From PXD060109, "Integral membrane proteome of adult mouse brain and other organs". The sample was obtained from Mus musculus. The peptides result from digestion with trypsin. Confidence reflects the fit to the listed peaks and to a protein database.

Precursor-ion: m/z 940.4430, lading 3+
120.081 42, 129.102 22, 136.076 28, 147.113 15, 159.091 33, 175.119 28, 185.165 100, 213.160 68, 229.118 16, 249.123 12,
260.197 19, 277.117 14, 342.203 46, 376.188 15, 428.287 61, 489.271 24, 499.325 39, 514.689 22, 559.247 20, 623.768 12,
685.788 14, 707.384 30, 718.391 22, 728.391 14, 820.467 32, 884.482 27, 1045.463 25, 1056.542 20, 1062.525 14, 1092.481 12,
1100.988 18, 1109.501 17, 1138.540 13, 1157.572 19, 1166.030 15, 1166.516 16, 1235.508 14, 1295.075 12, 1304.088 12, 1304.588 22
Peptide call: IVEFLQSFDEITAMTGDGVNDAPALK with a calcium ion in place of two protons (+37.947 Da) (unlocalised)
Est. probability: 90%
From protein: Sarcoplasmic/endoplasmic reticulum calcium ATPase 2 (Atp2a2, O55143)
Organism: Mus musculus
Fragment assignments: 147.113: y1, 260.197: y2, 428.287: y4, 499.325: y5, 728.391: y7, 884.482: y9, 1056.542: y11, 1157.572: y12, 1045.463: y20(2+), 1166.030: y22(2+), 1304.088: y24(2+), 213.160: b2, 342.203: b3, 489.271: b4, 129.102: y1-H2O, 1295.075: y24-H2O(2+), 185.165: a2, 229.118: internal VE, 249.123: internal EF-CO, 277.117: internal EF, 376.188: internal VEF, 120.081: immonium F, 1304.588: y24(2+) M+1